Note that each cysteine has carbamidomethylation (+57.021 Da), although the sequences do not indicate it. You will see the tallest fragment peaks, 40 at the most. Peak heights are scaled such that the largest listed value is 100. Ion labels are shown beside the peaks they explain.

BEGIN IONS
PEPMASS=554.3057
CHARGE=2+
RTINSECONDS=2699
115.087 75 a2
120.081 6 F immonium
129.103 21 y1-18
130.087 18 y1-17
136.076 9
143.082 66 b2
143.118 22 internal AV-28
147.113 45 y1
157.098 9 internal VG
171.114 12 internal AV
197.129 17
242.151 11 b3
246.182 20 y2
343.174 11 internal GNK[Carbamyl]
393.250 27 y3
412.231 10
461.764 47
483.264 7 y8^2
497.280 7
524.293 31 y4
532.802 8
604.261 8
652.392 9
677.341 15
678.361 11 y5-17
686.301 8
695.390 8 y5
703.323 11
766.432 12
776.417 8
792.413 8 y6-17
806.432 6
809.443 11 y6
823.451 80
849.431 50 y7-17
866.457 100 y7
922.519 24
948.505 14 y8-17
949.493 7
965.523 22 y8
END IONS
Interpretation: AAVGNK[Carbamyl]MFVK
Certainty: probable, 85%
Could also be: none found
Modified residues: carbamylation on K6
Molecular formula: C49H82N14O13S
Mass error: +5.6 ppm
Matched intensity: 68%
Backbone bonds with an ion: 8 of 9
Taxon: Pogona vitticeps
Measured neutral mass: 1106.597 Da
Residues whose order the peaks leave open: none

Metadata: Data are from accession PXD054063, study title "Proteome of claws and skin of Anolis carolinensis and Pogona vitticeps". Species listed for the study: Anolis carolinensis and Pogona vitticeps. The sample: material: back skin. The protease used was trypsin. The spectra come from Orbitrap Exploris 480, and fragmentation was by HCD.